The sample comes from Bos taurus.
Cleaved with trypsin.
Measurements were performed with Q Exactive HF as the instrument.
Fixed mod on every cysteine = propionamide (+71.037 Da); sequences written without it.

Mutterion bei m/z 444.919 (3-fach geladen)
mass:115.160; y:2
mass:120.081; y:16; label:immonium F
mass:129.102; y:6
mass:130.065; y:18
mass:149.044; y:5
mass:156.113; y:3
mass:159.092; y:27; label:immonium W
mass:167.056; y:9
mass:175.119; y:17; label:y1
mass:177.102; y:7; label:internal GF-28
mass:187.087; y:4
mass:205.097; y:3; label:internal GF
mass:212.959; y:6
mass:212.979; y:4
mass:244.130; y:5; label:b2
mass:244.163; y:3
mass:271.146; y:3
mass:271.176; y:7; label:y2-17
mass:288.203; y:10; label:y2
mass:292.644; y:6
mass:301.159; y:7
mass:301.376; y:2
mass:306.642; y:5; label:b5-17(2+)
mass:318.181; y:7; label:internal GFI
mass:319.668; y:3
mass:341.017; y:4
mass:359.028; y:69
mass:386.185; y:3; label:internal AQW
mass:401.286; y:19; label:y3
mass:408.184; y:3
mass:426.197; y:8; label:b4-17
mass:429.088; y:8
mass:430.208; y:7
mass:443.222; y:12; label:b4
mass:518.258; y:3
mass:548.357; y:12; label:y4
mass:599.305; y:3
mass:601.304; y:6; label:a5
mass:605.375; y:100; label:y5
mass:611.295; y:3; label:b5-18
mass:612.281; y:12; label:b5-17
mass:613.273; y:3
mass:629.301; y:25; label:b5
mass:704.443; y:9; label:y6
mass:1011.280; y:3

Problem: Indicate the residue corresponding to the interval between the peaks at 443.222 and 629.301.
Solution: Taking the difference yields 186.079, in agreement with tryptophan (W), residue mass 186.079.

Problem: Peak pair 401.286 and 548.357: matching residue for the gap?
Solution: The separation is 147.071, consistent with phenylalanine (F) at residue mass 147.068.

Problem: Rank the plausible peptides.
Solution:
* KDAQWVGFIIR (confident)

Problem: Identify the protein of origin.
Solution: Acid ceramidase (ASAH1, Q17QB3), residues 244 to 254.

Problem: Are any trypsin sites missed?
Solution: It contains 1, located after K1.